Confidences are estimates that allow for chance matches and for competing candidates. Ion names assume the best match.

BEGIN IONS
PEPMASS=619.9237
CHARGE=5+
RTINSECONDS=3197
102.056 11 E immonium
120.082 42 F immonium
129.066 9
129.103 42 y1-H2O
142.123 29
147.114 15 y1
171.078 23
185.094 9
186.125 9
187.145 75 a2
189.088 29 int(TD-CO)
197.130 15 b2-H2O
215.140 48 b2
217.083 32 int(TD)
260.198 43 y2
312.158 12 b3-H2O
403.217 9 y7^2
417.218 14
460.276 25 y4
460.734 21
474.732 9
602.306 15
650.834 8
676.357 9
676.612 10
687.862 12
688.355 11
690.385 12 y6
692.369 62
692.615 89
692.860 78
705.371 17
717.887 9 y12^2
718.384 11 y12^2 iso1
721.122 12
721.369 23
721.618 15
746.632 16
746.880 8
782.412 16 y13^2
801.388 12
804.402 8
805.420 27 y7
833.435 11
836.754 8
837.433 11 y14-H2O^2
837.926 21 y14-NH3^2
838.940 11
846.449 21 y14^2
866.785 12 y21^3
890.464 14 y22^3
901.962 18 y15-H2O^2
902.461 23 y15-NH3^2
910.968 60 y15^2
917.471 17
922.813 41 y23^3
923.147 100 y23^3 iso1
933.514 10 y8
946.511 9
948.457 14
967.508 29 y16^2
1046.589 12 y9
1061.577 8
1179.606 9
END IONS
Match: ITDPAKLM(ox)EFIEQEEKMLKDMVAEIK - 99%
Mods: oxidation on M8
Error: +5.8 ppm
Matched intensity: 58%
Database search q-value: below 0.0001
Neutral mass: 3094.582 Da

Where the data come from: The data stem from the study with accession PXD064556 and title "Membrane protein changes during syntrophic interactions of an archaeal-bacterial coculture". The study covers Nitratidesulfovibrio vulgaris str. Hildenborough and Methanococcus maripaludis S2. Experimental condition: material: whole cells; medium: CCMA medium, anaerobic, 37 °C; time: stationary phase. The proteins had been digested by trypsin. The mass spectrometer used was Orbitrap Exploris 480, with HCD as the fragmentation method.